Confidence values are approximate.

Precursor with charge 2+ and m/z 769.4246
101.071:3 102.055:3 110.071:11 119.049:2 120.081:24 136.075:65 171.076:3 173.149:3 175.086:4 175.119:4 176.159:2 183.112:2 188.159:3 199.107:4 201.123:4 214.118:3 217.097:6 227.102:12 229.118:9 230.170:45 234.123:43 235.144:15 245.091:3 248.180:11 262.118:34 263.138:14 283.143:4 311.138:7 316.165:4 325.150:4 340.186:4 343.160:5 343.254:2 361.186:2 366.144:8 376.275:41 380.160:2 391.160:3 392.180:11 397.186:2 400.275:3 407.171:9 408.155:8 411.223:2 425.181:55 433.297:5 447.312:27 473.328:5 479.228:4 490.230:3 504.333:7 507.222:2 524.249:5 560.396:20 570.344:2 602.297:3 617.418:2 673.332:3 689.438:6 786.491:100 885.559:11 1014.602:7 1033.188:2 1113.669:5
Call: NFYVEVPELAK[+229.1629]
Estimated probability: 99%
PTMs: a TMT 6/10/11-plex tag on K11
Formula: C70[13C]4H113N14[15N]O20
Calculated monoisotopic mass: 1536.8391 Da
Mass error: -2.9 ppm
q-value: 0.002
Precursor neutral mass: 1536.835 Da
Peak annotations: y5+ 786.491 | Imm-Y 136.075 | b3+ 425.181 | cleaved tag 230.170 | a2+ 234.123 | y1+ 376.275 | b2+ 262.118 | y2+ 447.312 | Imm-F 120.081 | y3+ 560.396 | int(YV-CO) 235.144 | int(YV) 263.138 | int(PE) 227.102 | int(YVE) 392.180 | y6+ 885.559 | b3-H2O+ 407.171 | int(VE) 229.118 | b3-NH3+ 408.155 | y7+ 1014.602 | int(FY) 311.138 | y4+ 689.438 | b4+ 524.249 | y8+ 1113.669 | int(PEL) 340.186 | int(PE-CO) 199.107 | int(VE-CO) 201.123 | int(FY-CO) 283.143 | Imm-E 102.055 | b2-NH3+ 245.091 | a3+ 397.186 | b4-NH3+ 507.222 | int(PELA) 411.223

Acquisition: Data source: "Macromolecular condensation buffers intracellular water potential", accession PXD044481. The biological source of the sample is Mus musculus. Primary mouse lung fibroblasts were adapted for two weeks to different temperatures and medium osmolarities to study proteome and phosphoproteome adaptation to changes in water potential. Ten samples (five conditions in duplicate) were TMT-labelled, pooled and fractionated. Experimental condition: material: primary lung fibroblasts; tmt channels: control, hypoosmotic, hyperosmotic, low temperature, high temperature (duplicates) mixed in one run. Digestion was done with trypsin. The fragmentation method was HCD, and the measurements were made on Q Exactive.